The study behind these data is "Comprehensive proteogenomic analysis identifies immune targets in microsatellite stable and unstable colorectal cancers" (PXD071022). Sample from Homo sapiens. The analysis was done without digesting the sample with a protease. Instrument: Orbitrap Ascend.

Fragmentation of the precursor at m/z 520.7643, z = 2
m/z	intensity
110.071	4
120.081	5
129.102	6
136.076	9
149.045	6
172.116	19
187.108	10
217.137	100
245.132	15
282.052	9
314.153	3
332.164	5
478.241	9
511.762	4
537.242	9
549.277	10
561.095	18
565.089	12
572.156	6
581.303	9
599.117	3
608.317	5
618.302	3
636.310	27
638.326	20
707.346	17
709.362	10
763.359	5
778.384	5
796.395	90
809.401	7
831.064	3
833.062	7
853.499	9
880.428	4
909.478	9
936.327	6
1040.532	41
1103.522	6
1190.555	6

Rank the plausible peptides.
MISAGPSHVAA
How sure: near certain

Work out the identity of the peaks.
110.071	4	imm. H
120.081	5	?
129.102	6	?
136.076	9	?
149.045	6	?
172.116	19	?
187.108	10	?
217.137	100	a2
245.132	15	b2
282.052	9	?
314.153	3	b3-H2O
332.164	5	b3
478.241	9	?
511.762	4	prec-H2O(2+)
537.242	9	?
549.277	10	?
561.095	18	?
565.089	12	?
572.156	6	?
581.303	9	y6
599.117	3	?
608.317	5	?
618.302	3	?
636.310	27	?
638.326	20	y7
707.346	17	?
709.362	10	y8
763.359	5	b8-H2O
778.384	5	y9-H2O
796.395	90	y9
809.401	7	?
831.064	3	?
833.062	7	?
853.499	9	?
880.428	4	b9
909.478	9	y10
936.327	6	?
1040.532	41	?
1103.522	6	?
1190.555	6	?